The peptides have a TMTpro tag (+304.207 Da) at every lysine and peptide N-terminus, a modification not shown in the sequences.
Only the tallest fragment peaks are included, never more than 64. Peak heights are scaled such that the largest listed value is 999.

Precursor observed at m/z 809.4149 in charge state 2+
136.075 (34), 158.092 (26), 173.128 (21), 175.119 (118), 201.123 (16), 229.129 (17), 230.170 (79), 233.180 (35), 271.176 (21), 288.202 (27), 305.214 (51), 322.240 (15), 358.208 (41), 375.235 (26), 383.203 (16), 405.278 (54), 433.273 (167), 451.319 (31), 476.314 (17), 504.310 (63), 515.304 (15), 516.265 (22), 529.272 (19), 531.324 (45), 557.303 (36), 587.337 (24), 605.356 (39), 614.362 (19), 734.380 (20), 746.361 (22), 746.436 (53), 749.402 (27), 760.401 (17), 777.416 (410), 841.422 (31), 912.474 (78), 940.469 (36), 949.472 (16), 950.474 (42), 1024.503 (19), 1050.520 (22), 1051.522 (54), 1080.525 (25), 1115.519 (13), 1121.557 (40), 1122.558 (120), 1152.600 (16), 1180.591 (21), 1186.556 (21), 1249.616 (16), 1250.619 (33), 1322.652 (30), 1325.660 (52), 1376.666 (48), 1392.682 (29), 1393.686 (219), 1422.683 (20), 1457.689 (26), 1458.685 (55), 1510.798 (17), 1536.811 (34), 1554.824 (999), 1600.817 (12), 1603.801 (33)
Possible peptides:
1. QATGDYM(+15.99)GVSLR (prob. 99%)
PTMs: oxidation on M7
Molecular formula: C62[13C]7H113N17[15N]2O23S
Share of listed intensity explained: 37%
Neutral mass: 1616.815 Da
Fragment assignments: {"y1 +R": 175.119, "y2 +L": 288.202, "y3 +S": 375.235, "y5 +GV": 531.324, "y7 +YM(+15.99)": 841.422, "b1 +Q": 433.273, "b2 +A": 504.310, "b3 +T": 605.356, "b6 +GDY": 940.469, "y1-NH3": 158.092, "y2-NH3": 271.176, "y3-NH3": 358.208, "y6-CH4SO": 614.362, "y9-CH4SO": 949.472, "y10-CH4SO": 1050.520, "y11-CH4SO": 1121.557, "b8-CH4SO": 1080.525, "a1": 405.278, "a2": 476.314, "a6": 912.474, "precursor-CH4SO^2+": 777.416, "Y immonium": 136.075, "tag ion": 305.214}

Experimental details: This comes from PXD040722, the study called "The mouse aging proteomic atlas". Origin (species): Mus musculus. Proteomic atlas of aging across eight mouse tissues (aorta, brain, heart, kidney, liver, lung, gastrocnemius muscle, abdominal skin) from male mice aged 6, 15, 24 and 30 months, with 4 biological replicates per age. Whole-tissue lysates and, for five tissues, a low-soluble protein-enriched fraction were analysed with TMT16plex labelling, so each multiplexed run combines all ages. The sample: strain: C57BL/6J; genotype: wild type; mixed in run: ages 6, 15, 24 and 30 months. Peptides were produced with trypsin as the protease. The data come from Orbitrap Fusion Lumos.